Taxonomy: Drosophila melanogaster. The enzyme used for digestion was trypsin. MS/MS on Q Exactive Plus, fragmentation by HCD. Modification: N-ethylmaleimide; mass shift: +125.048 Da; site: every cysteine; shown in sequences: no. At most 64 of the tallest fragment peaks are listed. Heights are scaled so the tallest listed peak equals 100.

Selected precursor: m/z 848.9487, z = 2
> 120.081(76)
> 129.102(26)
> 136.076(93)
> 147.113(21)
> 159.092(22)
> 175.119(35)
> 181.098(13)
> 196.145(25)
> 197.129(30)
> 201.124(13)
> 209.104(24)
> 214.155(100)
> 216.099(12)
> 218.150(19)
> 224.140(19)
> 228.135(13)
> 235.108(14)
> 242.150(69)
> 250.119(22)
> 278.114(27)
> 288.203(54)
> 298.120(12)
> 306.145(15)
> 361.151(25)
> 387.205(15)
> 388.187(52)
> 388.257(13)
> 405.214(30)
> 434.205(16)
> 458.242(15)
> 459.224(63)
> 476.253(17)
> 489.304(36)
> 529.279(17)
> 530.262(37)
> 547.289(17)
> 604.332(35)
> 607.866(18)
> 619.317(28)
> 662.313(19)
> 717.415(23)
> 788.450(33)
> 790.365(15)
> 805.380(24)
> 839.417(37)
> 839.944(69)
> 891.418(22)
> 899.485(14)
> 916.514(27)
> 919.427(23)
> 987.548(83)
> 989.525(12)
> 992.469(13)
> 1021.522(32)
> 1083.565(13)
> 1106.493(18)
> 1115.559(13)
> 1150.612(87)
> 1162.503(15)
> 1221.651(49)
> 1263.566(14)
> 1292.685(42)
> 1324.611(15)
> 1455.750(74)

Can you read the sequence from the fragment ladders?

Precursor m/z 848.9487, charge 2+, neutral mass 1695.883 Da.

Reading from the C-terminal end, the y series starts at water plus a proton (19.018):
y1 147.113: +128.095 = K
y2 218.150: +71.037 = A
y4 388.257: +170.107 = a gap that may be A + V, or G + L/I (this step gives no order)
y5 489.304: +101.047 = T
y6 604.332: +115.028 = D
y7 717.415: +113.083 = L/I
y8 788.450: +71.035 = A
y9 916.514: +128.064 = Q
y10 987.548: +71.034 = A
y11 1150.612: +163.064 = Y
y12 1221.651: +71.039 = A
y13 1292.685: +71.034 = A
y14 1455.750: +163.065 = Y
Remainder from the last y ion to MH+: 241.14 = a gap that may be L/I + Q (this step gives no order)

From a start of one proton (1.007), the b ions read from the N-terminal end:
b2 242.150: +241.143 = a gap that may be L/I + Q (this step gives no order)
b3 405.214: +163.064 = Y
b4 476.253: +71.039 = A
b5 547.289: +71.036 = A

Together the steps give <gap 241.143>YAAYAQALDT<gap 170.107>AK, with each open stretch written as its mass. Leu and Ile weigh the same, so both are written L.

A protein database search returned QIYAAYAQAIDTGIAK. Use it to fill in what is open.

241.143: QI, 241.143 by calculation
170.107: GI, 170.106 by calculation
Total: 1695.883 Da calculated, 1695.883 Da from the precursor.

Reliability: high
Peak labels:
y1-H2O+ 129.102
Y immonium 136.076
y1+ 147.113
y2-NH3+ 201.124
a2+ 214.155
y2+ 218.150
b2-H2O+ 224.140
internal-YA 235.108
b2+ 242.150
internal-YAA 306.145
b3-H2O+ 387.205
b3-NH3+ 388.187
y4+ 388.257
b3+ 405.214
internal-AYAQ 434.205
b4-H2O+ 458.242
b4-NH3+ 459.224
b4+ 476.253
y5+ 489.304
b5-H2O+ 529.279
b5-NH3+ 530.262
b5+ 547.289
y6+ 604.332
y7+ 717.415
y8+ 788.450
parent-H2O++ 839.944
y9-NH3+ 899.485
y9+ 916.514
y10+ 987.548
y11+ 1150.612
y12+ 1221.651
y13+ 1292.685
y14+ 1455.750